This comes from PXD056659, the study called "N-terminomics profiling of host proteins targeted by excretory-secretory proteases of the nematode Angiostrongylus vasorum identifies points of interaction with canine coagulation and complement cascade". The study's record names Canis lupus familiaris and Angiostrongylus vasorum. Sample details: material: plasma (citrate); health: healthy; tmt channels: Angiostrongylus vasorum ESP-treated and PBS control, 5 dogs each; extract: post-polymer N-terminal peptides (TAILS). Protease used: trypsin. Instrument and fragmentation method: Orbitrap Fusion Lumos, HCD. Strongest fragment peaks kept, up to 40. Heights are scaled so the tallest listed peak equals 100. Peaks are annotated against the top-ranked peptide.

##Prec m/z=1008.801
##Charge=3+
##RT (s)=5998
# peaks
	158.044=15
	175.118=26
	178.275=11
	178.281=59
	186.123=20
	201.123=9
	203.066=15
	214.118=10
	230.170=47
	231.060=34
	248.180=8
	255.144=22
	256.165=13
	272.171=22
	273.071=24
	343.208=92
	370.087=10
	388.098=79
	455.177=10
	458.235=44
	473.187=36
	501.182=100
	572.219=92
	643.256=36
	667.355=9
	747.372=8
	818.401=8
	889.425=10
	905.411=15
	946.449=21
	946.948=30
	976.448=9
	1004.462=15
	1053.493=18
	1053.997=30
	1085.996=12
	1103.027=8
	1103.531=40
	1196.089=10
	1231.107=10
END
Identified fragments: y1 at 175.118, y2 at 272.171, y3 at 343.208, y4 at 458.235, y9 at 905.411, y10 at 976.448, y11^2 at 667.355, y12^2 at 747.372, b1 at 158.044, b2 at 273.071, b3 at 388.098, b4 at 501.182, b5 at 572.219, b6 at 643.256, y2-NH3 at 255.144, b3-H2O at 370.087, a4 at 473.187, int DD-CO at 203.066, int DD at 231.060, int IAA at 256.165, intact tag at 230.170
Leading candidate: [Acetyl]-DDDIAALVVDNGSGM[Oxidation]C[Carbamidomethyl]K[TMT6plex]AGFAGDDAPR (99%)
Modified residues: acetylation on the N-terminus, oxidation on M15, carbamidomethylation on C16 and a TMT 6/10/11-plex tag on K17 | Formula: C122[13C]4H199N34[15N]O47S2 | Theoretical neutral mass: 3023.3804 Da | Share of listed intensity explained: 69% | Protein match: Actin, cytoplasmic 1 (ACTB, O18840) | Location: 2-28 | Observed mass: 3023.381 Da